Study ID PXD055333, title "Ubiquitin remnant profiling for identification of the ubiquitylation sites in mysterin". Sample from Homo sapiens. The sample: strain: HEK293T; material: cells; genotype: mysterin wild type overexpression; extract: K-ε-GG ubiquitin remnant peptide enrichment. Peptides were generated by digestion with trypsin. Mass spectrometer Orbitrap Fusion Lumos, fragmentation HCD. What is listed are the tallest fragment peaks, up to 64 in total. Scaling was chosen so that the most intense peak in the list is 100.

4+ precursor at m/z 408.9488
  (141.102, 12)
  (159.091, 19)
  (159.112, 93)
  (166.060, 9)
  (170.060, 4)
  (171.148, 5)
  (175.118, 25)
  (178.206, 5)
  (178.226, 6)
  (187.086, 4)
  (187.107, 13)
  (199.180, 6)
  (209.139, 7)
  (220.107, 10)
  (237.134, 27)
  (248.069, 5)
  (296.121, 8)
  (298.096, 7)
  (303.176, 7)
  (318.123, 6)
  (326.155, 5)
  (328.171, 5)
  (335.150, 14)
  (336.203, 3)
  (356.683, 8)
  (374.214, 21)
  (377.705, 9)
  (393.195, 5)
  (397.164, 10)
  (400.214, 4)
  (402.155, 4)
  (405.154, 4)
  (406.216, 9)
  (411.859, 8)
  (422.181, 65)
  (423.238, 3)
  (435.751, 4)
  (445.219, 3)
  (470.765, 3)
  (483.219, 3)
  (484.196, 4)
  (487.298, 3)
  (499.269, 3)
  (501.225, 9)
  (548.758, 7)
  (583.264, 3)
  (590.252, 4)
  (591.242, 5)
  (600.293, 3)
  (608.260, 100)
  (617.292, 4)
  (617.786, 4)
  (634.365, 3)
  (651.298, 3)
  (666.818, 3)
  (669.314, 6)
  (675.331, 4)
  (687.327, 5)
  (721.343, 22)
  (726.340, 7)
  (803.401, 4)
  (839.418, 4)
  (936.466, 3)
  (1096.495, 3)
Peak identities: immonium W 159.091 | a2 159.112 | y1 175.118 | b2 187.107 | VH-CO internal 209.139 | VH internal 237.134 | C(+57.02)S internal 248.069 | y4-NH3++ 296.121 | HC(+57.02) internal 298.096 | y2-NH3 318.123 | y2 335.150 | VVH internal 336.203 | VHC(+57.02) internal 397.164 | y3-NH3 405.154 | y3 422.181 | b4 423.238 | VHC(+57.02)S internal 484.196 | b5 583.264 | y4-H2O 590.252 | y4 608.260 | y5 721.343
Peptide call: SVVHC(+57.02)SK(+114.04)IWSC(+57.02)R
Certainty: 99%
Modified residues: carbamidomethylation on C5, a diglycine remnant of ubiquitin on K7 and carbamidomethylation on C11
Calculated mass: 1631.7661 Da
Precursor error: +0.0 ppm
Share of listed intensity explained: 65%
Protein: E3 ubiquitin-protein ligase RNF213 (RNF213, Q63HN8)
Organism: Homo sapiens
Observed mass: 1631.766 Da
Stretches of unproven order: S1-V2, V3-H4, S6-K7